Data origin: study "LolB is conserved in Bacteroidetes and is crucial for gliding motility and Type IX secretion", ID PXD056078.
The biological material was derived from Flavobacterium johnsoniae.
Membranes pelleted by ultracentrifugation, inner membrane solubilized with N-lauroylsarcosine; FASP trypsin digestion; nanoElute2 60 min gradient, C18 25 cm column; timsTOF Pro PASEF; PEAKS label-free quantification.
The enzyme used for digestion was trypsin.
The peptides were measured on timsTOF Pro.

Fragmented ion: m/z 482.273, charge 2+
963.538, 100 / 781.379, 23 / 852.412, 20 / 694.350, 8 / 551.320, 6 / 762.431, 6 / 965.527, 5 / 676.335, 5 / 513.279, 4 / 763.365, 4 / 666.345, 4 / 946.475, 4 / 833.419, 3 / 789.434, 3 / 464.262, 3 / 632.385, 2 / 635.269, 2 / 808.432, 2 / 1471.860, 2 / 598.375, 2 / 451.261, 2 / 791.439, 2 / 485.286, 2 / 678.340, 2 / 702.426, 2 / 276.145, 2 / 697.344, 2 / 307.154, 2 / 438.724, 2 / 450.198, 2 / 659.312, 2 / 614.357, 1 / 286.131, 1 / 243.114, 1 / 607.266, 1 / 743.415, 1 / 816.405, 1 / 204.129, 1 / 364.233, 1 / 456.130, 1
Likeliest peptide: IRNEYIR
Confidence: 90%
Modified residues: none | Molecular formula: C42H70N14O12 | Intensity explained: 53% | Backbone bonds with an ion: 4 of 6 | Observed mass: 962.531 Da | Residues whose order the peaks leave open: I1-R2, N3-E4
Peaks accounted for: 451.261 -> y3 | 513.279 -> b4 | 659.312 -> b5-NH3 | 676.335 -> b5 | 694.350 -> y5 | 789.434 -> b6 | 833.419 -> y6-NH3 | 963.538 -> precursor